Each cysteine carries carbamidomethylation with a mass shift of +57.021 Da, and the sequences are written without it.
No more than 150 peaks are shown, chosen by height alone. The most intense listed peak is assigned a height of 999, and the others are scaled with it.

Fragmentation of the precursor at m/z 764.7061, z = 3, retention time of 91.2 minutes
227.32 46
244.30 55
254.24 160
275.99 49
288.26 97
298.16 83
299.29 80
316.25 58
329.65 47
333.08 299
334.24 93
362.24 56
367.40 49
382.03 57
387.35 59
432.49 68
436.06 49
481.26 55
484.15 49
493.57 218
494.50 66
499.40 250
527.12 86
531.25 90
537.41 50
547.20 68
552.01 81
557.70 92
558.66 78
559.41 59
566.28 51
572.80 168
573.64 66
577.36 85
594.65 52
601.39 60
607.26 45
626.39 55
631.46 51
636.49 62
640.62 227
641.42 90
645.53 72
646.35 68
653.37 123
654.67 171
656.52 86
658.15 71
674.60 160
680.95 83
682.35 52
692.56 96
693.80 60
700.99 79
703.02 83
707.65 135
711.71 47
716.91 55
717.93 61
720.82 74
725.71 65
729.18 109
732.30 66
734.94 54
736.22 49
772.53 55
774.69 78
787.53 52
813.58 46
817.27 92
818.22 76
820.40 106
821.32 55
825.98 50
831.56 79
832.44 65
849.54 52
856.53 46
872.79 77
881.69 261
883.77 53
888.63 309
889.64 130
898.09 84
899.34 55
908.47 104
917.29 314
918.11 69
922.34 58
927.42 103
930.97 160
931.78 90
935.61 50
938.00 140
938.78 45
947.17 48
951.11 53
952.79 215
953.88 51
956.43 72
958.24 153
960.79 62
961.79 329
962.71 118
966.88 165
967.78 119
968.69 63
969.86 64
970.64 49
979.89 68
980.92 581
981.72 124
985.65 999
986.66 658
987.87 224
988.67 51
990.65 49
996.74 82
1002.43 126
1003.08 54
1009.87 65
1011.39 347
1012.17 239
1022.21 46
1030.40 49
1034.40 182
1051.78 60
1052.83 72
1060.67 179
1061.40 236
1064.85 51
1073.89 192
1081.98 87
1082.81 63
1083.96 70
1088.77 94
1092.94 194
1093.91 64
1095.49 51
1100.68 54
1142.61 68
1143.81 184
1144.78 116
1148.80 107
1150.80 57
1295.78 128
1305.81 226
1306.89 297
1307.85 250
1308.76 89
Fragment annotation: y9 = 985.65, y9 M+1 = 986.66, b18++ = 980.92, y17++ = 1011.39, y16++ = 961.79, y8 = 888.63, y15++ or b16++ = 881.69, y9++ = 493.57, b19++ = 1073.89, y18++ = 1060.67, b11++ = 654.67, b10++ = 572.80, b17++ = 930.97, b3-H2O = 254.24, y8 M+1 = 889.64, y11 = 1295.78, y10 = 1148.80, b5 or y4 = 531.25, b12++ = 703.02, y7 = 831.56, y3 = 432.49, a3 = 244.30
Likeliest peptide: ATVVCLISDFYPGSVNVVWK with a calcium ion in place of two protons (+37.947 Da) (unlocalised) 0.90
From protein: Ig-like domain-containing protein (JEQ12_007521, A0A836CU14); Protein positions: 373-392; Protein's organism: Ovis aries

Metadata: The biological material was derived from Ovis aries. Conditions of this sample: strain: Ile-de-France; material: granulosa cells from preovulatory follicles; fraction: gel band 4. Protease used: trypsin. Recorded on LTQ Orbitrap Velos. Expect fragment mass errors of up to 0.5 m/z.